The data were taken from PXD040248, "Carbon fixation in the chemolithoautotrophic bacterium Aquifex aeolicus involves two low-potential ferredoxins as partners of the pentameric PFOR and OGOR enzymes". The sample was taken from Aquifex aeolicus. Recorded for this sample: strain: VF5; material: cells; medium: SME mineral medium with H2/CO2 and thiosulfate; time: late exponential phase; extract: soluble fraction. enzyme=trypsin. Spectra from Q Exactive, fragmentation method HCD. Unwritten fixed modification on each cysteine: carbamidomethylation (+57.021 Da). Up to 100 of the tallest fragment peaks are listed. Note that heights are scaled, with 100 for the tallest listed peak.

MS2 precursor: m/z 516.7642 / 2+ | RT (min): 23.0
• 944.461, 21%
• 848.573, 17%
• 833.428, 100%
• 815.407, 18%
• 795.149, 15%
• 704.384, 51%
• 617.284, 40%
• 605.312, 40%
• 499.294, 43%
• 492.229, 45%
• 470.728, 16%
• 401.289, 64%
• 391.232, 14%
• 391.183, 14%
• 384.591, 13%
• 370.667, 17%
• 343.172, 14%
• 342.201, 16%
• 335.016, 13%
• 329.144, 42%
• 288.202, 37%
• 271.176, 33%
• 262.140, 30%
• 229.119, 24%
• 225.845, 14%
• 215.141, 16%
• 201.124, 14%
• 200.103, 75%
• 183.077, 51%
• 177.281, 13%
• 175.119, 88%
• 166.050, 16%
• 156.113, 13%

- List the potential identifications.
  AQEVITEDK - very strong, 99%

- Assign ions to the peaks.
  262.140 y2+
391.183 y3+
492.229 y4+
605.312 y5+
704.384 y6+
833.428 y7+
200.103 b2+
329.144 b3+
815.407 y7-H2O+
944.461 y8-NH3+
183.077 b2-NH3+
201.124 int EV-CO
215.141 int IT
229.119 int EV
342.201 int EVI

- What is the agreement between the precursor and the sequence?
  The calculated m/z equals 516.7640; accordingly, the error equals +0.3 ppm.